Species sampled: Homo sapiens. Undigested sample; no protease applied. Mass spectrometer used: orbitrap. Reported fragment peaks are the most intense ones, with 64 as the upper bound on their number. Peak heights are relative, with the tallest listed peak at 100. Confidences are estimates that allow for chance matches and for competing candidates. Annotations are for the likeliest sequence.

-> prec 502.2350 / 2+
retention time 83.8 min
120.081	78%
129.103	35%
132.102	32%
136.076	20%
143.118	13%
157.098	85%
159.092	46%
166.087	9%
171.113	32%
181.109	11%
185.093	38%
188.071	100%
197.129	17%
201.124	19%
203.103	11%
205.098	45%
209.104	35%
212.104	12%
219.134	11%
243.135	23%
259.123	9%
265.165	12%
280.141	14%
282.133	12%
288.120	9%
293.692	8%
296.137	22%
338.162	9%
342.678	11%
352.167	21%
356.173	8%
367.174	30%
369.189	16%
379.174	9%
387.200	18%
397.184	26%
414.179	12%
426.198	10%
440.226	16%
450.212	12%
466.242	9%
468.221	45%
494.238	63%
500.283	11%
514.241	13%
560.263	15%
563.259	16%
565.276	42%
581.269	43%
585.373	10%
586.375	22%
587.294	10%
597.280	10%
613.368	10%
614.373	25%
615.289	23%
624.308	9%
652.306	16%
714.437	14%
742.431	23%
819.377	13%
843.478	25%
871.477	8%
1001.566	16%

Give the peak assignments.
120.08: imm F | 157.10: a2 | 159.09: imm W | 185.09: b2 | 205.10: y1 | 280.14: AHA internal | 282.13: b6-H2O²⁺ | 296.14: SAH internal | 352.17: y2 | 356.17: HAF internal | 367.17: SAHA internal | 397.18: TSAH internal | 426.20: b5-H2O | 494.24: PTSAH internal | 560.26: y4 | 563.26: b6-H2O | 565.28: PTSAHA internal | 581.27: b6 | 624.31: a7 | 652.31: b7 | 819.38: y7

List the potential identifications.
SPTSAHAFW
Match probability: 99%

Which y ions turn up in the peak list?
y1, y2, y4 and y7.

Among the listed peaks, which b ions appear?
b2, b6 and b7.